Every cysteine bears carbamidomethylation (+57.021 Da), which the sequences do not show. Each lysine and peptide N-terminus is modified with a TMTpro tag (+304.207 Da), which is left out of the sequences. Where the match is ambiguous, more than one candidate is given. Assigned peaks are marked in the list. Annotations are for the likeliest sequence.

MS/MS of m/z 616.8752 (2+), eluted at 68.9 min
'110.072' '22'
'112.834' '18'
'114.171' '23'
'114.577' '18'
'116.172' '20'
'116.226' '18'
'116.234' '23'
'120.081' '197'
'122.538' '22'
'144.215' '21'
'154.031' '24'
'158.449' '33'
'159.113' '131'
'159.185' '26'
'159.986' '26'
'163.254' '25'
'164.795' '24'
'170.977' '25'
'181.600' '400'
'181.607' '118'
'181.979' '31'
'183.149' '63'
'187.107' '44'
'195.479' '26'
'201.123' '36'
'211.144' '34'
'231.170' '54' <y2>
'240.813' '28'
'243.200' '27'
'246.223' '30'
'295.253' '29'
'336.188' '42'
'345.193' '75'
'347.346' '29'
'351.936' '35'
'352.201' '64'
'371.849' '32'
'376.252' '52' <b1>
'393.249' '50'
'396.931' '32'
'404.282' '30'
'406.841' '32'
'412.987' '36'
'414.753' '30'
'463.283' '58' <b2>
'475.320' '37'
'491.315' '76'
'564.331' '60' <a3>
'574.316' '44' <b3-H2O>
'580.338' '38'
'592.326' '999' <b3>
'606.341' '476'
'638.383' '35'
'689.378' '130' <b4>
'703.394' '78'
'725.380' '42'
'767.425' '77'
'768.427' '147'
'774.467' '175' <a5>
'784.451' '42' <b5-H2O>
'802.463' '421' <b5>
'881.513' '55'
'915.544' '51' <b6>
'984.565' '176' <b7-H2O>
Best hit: ASEPILSVL
Est. probability: 0.99
Modified residues: only the fixed ones
Calculated mass: 1231.7348 Da
Precursor mass error: +0.8 ppm
Intensity explained: 42%
Cleavages seen: 7 of 8
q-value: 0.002
From protein: Phosphatidylinositol 5-phosphate 4-kinase type-2 beta (Pip4k2b, Q80XI4)
Position in protein: 38-46
Taxon: Mus musculus
Precursor neutral mass: 1231.736 Da
Termini: one end was not made by the enzyme

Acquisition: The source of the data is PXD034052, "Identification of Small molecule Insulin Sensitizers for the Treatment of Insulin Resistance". Source species: Mus musculus. Sample conditions: multiplex: pooled TMTpro-16plex channels of mixed experimental conditions. The sample was digested using trypsin. Instrument used: Orbitrap Eclipse. Fragmentation used: HCD.